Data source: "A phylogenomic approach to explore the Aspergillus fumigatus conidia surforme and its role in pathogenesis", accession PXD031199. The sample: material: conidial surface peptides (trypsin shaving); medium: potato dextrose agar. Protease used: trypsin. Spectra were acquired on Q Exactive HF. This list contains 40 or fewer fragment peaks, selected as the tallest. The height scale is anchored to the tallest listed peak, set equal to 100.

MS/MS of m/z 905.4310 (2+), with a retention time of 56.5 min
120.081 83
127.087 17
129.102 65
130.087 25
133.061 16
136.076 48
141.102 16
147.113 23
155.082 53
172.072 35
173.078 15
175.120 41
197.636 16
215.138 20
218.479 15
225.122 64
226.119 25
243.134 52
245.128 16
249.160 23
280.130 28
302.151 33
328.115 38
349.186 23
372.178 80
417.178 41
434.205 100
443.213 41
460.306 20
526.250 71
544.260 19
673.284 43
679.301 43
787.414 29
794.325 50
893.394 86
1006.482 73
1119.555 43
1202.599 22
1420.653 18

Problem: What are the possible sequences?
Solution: [Acetyl]-SLEATM[Oxidation]IIVDNSESSR
Estimated confidence: 99%
Runners-up: none

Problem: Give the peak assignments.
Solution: 175.120 -> y1; 349.186 -> y3; 679.301 -> y6; 794.325 -> y7; 893.394 -> y8; 1006.482 -> y9; 1119.555 -> y10; 243.134 -> b2; 372.178 -> b3; 443.213 -> b4; 544.260 -> b5; 245.128 -> y2-NH3; 1202.599 -> y11-CH4SO; 1420.653 -> y13-H2O; 225.122 -> b2-H2O; 526.250 -> b5-H2O; 673.284 -> b6-H2O; 215.138 -> a2

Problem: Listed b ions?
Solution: b2, b3, b4 and b5.

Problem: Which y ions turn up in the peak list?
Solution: y1, y3, y6, y7, y8, y9 and y10.